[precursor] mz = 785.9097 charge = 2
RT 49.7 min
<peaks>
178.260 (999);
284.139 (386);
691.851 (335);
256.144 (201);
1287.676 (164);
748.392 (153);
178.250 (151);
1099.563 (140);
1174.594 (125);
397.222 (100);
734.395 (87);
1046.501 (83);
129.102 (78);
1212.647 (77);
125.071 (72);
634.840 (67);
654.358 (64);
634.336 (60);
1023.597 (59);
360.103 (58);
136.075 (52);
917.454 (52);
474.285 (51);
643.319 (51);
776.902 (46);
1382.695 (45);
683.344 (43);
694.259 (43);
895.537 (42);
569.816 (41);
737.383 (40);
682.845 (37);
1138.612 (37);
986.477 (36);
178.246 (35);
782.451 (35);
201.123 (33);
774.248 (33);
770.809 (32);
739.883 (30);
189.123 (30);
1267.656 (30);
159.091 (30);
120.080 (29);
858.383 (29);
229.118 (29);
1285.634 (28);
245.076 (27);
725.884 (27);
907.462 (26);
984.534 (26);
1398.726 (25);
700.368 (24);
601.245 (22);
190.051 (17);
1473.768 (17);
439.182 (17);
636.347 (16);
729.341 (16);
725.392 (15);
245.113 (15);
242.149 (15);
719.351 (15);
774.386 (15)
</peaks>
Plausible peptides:
#1 PWLKEKLQDEDLG (prob. 0.99)
Formula: C71H111N17O23 | Monoisotopic mass: 1569.8039 Da | Precursor error: +0.6 ppm | Intensity explained: 53% | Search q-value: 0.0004 | Source protein: Complement factor B (CFB, P00751) | Position in protein: 750-762 | Precursor neutral mass: 1569.805 Da | Residues the ladder does not order: none
Fragment assignments:
189.123 y2 +LG
917.454 y8
1046.501 y9 +E
1174.594 y10 +K
1287.676 y11 +L
1473.768 y12 +W
737.383 y12^2
284.139 b2 +PW
397.222 b3 +L
654.358 b5 +KE
782.451 b6 +K
895.537 b7 +L
1023.597 b8 +Q
1138.612 b9 +D
569.816 b9^2
1267.656 b10 +E
634.336 b10^2
1382.695 b11 +D
691.851 b11^2
748.392 b12^2 +L
636.347 b5-18
682.845 b11-18^2
683.344 b11-17^2
739.883 b12-17^2
256.144 a2
776.902 precursor-18^2
201.123 internal-DL-28
229.118 internal-DL
242.149 internal-LQ
245.076 internal-DE
360.103 internal-DED
159.091 imm(W)
634.840 b10^2 M+1

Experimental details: Sample origin: Homo sapiens. The sample: material: brain tumor tissue; clinical group: medulloblastoma; extract: HLA class II immunoprecipitation (Tü39 and L243). The workflow contained no protease digestion step. Instrument: Orbitrap Fusion Lumos (fragmentation by HCD).